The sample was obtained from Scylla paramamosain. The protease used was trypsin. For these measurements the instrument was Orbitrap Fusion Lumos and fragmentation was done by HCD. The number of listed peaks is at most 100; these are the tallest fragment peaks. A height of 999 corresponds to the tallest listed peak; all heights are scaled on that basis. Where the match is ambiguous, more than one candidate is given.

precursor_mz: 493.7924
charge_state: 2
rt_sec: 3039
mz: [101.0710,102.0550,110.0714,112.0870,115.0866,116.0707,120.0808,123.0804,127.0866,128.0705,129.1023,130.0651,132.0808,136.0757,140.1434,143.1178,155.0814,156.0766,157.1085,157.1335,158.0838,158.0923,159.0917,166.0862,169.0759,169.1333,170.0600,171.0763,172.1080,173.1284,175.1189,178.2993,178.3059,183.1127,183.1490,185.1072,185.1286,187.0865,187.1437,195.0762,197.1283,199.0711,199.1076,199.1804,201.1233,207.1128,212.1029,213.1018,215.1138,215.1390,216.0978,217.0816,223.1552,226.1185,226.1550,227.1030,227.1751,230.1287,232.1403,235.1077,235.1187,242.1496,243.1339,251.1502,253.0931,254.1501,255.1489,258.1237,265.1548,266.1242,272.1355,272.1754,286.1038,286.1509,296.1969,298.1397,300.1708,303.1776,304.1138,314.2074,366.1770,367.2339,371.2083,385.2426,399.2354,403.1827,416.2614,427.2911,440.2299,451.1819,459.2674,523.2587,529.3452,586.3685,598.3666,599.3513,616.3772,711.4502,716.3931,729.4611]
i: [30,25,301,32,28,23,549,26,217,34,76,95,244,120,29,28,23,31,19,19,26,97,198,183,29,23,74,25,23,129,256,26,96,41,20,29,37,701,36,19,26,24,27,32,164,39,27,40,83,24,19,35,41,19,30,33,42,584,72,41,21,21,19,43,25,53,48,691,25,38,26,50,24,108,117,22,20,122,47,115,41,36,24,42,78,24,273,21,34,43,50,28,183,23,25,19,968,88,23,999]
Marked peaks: 175.1189 = y1 +R; 232.1403 = y2 +G; 303.1776 = y3 +A; 416.2614 = y4 +L; 529.3452 = y5 +I; 616.3772 = y6 +S; 729.4611 = y7 +L; 258.1237 = b2 +AW; 371.2083 = b3 +L; 157.1085 = y1-H2O; 158.0923 = y1-NH3; 215.1138 = y2-NH3; 286.1509 = y3-NH3; 399.2354 = y4-NH3; 598.3666 = y6-H2O; 599.3513 = y6-NH3; 711.4502 = y7-H2O; 440.2299 = b4-H2O; 230.1287 = a2; 157.1335 = int(LA-CO); 173.1284 = int(LS-CO); 183.1127 = int(LS-H2O); 185.1286 = int(LA); 199.1804 = int(IL-CO); 201.1233 = int(LS); 227.1751 = int(IL); 242.1496 = int(LAG); 272.1754 = int(WL-CO); 296.1969 = int(LSI-H2O); 300.1708 = int(WL); 314.2074 = int(LSI); 385.2426 = int(SILA); 427.2911 = int(LSIL); 112.0870 = imm R-NH3; 159.0917 = imm W
Shortlist:
1) AWLSILAGR: 99%
Formula: C46H75N13O11
Calculated monoisotopic mass: 985.5709 Da
Precursor error: -0.7 ppm
Cleavages seen: 7 of 8
Protein: phosphoglucomutase (alpha-D-glucose-1,6-bisphosphate-dependent) (O3P69_006281, A0AAW0U1Y4)
Location: 396-404
Neutral mass: 985.570 Da
Stretches of unproven order: A1-W2